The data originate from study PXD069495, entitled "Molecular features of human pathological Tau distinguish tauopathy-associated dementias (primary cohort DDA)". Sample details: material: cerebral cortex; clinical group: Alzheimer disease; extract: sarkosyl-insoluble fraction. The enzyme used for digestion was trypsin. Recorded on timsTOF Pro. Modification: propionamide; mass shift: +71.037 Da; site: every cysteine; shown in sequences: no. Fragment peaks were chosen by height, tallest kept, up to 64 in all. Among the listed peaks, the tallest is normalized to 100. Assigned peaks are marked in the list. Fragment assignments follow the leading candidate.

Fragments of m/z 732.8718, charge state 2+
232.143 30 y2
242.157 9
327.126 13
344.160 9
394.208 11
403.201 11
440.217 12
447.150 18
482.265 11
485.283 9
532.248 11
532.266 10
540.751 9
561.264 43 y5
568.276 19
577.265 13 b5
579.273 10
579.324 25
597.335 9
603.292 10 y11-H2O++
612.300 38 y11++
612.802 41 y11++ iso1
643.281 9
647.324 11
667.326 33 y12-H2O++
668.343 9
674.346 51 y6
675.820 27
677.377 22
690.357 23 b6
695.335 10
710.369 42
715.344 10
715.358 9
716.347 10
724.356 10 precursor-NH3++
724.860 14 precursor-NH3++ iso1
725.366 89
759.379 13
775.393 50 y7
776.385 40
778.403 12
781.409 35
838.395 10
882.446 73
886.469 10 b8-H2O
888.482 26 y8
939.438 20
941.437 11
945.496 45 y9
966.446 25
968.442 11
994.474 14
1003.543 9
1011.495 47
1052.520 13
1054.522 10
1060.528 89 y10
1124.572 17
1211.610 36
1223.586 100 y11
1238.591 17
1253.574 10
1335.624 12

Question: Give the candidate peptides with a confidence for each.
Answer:
1. IQYN(deam)GLTLDVDGR (prob. 99%)

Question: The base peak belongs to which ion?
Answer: Assignment for m/z 1223.586: y11, i.e. the last 11 residues (YNGLTLDVDGR), charge 1+.

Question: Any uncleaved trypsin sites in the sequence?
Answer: No missed sites.